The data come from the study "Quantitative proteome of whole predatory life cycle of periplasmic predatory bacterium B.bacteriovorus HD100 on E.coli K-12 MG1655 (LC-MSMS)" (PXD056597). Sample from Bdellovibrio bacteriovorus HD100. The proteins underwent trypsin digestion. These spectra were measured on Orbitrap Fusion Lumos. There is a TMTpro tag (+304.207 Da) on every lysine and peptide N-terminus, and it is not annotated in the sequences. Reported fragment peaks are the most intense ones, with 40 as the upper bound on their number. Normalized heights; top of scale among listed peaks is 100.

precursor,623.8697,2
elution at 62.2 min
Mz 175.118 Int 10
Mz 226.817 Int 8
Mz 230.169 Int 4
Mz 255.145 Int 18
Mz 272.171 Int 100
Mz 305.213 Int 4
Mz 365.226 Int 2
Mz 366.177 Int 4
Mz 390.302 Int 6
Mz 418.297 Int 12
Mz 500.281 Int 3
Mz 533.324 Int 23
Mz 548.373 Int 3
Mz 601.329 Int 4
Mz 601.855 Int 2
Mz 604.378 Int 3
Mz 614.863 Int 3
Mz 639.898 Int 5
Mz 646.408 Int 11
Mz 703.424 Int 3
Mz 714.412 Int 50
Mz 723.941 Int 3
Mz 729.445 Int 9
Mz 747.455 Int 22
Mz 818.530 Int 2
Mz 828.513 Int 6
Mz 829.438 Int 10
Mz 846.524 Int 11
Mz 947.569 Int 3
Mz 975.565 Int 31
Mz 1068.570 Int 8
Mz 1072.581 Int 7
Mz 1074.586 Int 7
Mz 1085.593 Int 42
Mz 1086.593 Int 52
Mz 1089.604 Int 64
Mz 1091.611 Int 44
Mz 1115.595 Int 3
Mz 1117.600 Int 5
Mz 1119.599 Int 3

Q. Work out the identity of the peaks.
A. 272.171 is y2 | 714.412 is y6 | 975.565 is b6 | 533.324 is b2 | 747.455 is b4 | 255.145 is y2-NH3 | 418.297 is b1 | 846.524 is b5 | 646.408 is b3 | 175.118 is y1 | 829.438 is y7 | 729.445 is b4-H2O | 390.302 is a1 | 828.513 is b5-H2O | 601.329 is y5 | 305.213 is tag ion | 614.863 is precursor-H2O^2 | 500.281 is y4 | 947.569 is a6 | 818.530 is a5

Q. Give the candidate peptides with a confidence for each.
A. IDLTVEPR
Certainty: 99%

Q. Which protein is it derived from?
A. Large ribosomal subunit protein bL25 (rplY, Q6MJR4), residues 5 to 12.

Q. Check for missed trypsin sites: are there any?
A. No missed sites.

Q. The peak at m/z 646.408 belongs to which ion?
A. The signal at m/z 646.408 is annotated b3: the first 3 residues (IDL), charge 1+.